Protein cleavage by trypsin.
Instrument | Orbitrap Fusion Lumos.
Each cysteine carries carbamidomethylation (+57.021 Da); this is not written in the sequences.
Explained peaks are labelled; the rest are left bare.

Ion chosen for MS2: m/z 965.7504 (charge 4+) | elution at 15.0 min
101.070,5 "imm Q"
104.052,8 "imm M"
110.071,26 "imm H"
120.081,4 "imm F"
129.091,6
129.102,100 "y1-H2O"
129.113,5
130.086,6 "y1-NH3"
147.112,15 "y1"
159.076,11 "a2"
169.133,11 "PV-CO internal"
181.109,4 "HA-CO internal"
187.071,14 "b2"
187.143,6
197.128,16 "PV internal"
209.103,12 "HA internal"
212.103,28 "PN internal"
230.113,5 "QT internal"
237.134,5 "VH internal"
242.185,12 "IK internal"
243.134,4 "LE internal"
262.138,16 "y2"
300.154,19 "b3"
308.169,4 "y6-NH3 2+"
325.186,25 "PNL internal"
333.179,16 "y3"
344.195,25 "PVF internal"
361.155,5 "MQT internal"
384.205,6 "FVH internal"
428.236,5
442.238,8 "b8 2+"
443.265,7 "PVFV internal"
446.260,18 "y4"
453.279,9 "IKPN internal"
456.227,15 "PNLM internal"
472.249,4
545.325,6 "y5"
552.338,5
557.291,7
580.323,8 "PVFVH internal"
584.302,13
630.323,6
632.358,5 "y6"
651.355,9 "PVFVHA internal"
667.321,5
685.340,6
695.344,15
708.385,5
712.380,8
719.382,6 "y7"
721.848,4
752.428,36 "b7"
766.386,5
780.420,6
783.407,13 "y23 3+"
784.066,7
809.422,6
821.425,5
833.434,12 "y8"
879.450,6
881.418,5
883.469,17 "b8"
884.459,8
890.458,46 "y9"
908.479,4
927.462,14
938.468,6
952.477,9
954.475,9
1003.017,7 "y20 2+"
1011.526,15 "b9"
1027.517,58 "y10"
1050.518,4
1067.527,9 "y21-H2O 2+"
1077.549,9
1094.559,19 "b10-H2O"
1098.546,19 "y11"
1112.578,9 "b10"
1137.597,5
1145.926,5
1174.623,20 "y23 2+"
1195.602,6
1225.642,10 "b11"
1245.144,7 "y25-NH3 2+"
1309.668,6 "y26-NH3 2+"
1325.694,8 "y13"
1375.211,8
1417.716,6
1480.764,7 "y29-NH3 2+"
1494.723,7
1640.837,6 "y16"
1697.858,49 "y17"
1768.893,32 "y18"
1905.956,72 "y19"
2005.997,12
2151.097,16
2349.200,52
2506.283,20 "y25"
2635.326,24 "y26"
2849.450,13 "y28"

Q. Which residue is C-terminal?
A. Lysine, symbol K.

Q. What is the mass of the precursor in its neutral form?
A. Mass (neutral) 3858.972 Da, computed as (m/z − 1.00728) × 4.

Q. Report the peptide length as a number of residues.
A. 37 residues long.

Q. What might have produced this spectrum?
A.
  DAIKPNLMQTLEGTPVFVHAGPFANIAHGNSSVLADK (0.99)

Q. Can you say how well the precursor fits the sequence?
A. Compared with the calculated m/z (965.7504), the error amounts to -0.1 ppm.